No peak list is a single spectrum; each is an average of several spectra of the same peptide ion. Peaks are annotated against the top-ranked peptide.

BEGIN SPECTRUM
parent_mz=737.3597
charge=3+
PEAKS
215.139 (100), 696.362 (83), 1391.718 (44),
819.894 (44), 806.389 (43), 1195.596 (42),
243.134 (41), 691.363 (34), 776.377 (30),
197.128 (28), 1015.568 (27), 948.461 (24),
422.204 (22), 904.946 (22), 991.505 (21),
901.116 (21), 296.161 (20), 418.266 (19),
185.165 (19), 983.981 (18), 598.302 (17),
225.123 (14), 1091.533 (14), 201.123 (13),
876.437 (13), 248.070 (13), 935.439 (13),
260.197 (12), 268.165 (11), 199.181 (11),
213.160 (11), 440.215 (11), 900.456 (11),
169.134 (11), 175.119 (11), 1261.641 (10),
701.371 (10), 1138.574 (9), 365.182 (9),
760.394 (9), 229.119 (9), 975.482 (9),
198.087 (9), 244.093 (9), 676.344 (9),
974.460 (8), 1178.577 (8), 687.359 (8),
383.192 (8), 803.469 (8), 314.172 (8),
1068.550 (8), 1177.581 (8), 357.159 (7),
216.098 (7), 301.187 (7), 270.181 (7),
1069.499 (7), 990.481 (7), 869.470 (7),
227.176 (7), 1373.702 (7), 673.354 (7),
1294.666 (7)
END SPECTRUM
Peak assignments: {"internal PV-CO": 169.134, "internal PV": 197.128, "internal ASG-H2O": 198.087, "y4-NH3++": 201.123, "a2+": 215.139, "internal ASG": 216.098, "b2-H2O+": 225.123, "b2+": 243.134, "y2+": 260.197, "b3-H2O+": 296.161, "b3+": 314.172, "b4-H2O+": 383.192, "y4+": 418.266, "b5-H2O+": 440.215, "y11++": 598.302, "y7-H2O+": 673.354, "y13-H2O++": 687.359, "y7+": 691.363, "y13++": 696.362, "internal PVGFK(+58.01)N": 701.371, "y9+": 991.505, "y10+": 1138.574, "y11-H2O+": 1177.581, "y11-NH3+": 1178.577, "y11+": 1195.596, "y12+": 1294.666, "y13-H2O+": 1373.702, "y13+": 1391.718}
Likeliest peptide: ELASGLSC(+58.01)PVGFK(+58.01)NGTDGTIK, probability 99%
Modified residues: carboxymethylation on C8 and carboxymethylation on K13 | Calculated monoisotopic mass: 2209.0573 Da | Matched intensity: 54% | Bonds covered: 10 of 20 | Source protein: Phospho-2-dehydro-3-deoxyheptonate aldolase, Phe-sensitive (aroG, P0AB91) | Protein positions: 174-194 | Species: Escherichia coli | Residues whose order the peaks leave open: E1-L2, S4-C8, K13-N14, G15-D17, G18-T19, I20-K21

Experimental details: The sample derives from Escherichia coli. Fragmentation | HCD.